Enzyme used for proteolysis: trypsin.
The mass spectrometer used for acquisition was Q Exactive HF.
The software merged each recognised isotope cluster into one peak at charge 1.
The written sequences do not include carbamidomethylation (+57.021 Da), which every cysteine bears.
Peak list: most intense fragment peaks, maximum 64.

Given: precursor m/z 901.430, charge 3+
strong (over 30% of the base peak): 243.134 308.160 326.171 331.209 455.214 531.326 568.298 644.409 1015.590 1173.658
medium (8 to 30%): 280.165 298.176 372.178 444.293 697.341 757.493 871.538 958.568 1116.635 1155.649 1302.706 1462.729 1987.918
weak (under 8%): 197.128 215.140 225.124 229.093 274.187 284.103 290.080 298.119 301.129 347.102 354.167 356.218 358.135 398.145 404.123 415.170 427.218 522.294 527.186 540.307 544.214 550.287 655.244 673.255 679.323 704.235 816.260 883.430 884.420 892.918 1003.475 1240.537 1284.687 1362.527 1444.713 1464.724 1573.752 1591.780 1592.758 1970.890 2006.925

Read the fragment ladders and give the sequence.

The neutral mass calculated from the precursor m/z 901.430 and charge 3+ is 2701.268 Da.

y ions, from the C-terminus, starting at water plus a proton (19.018):
y2 274.187: +255.169 = possibly R + V
y3 331.209: +57.022 = G
y4 444.293: +113.084 = L/I
y5 531.326: +87.033 = S
y6 644.409: +113.083 = L/I
y7 757.493: +113.084 = L/I
y8 871.538: +114.045 = N
y9 958.568: +87.030 = S
y10 1015.590: +57.022 = G
y11 1116.635: +101.045 = T
y12 1173.658: +57.023 = G
y13 1302.706: +129.048 = E
y14 1462.729: +160.023 = C(+57.02)
y15 1591.780: +129.051 = E
Remainder from the last y ion to MH+: 1110.50 = an unassigned stretch

b ions read from the N-terminal end; the starting point is a proton (1.007):
b ion 326.171: +325.164 = an unassigned stretch
b ion 455.214: +129.043 = E
b ion 568.298: +113.084 = L/I
b ion 697.341: +129.043 = E
b ion 1240.537: +543.196 = an unassigned stretch

From b 697.341, y 1591.780 and the neutral mass: 414.16 = an unassigned stretch

What the steps support is <gap 325.164>ELE<gap 414.16>ECEGTGSNLLSLG<gap 255.169>; they leave the rest open. L = Leu or Ile.

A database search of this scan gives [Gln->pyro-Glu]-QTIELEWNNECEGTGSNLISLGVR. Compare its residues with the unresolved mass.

325.164 Da is [Gln->pyro-Glu]-QTI, whose residues add up to 325.164.
414.16 Da is WNN, whose residues add up to 414.165.
255.169 Da is VR, whose residues add up to 255.170.
Its calculated mass is 2701.265 Da, and the precursor gives 2701.268.

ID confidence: confident
Fragment assignments:
197.128,TI-H2O internal
215.140,TI internal
225.124,IE-H2O internal
229.093,NN internal
243.134,IE internal
274.187,y2
290.080,EC internal
298.176,a3
301.129,WN internal
308.160,b3-H2O
326.171,b3
331.209,y3
347.102,CEG internal
354.167,ELE-H2O internal
356.218,IEL internal
358.135,NNE internal
372.178,ELE internal
404.123,NEC internal
415.170,WNN internal
427.218,a4
444.293,y4
455.214,b4
531.326,y5
540.307,a5
544.214,EWNN internal
550.287,b5-H2O
568.298,b5
644.409,y6
679.323,b6-H2O
697.341,b6
757.493,y7
871.538,y8
958.568,y9
1003.475,y18++
1015.590,y10
1116.635,y11
1155.649,y12-H2O
1173.658,y12
1240.537,b10
1284.687,y13-H2O
1302.706,y13
1444.713,y14-H2O
1462.729,y14
1573.752,y15-H2O
1591.780,y15
1987.918,y18-H2O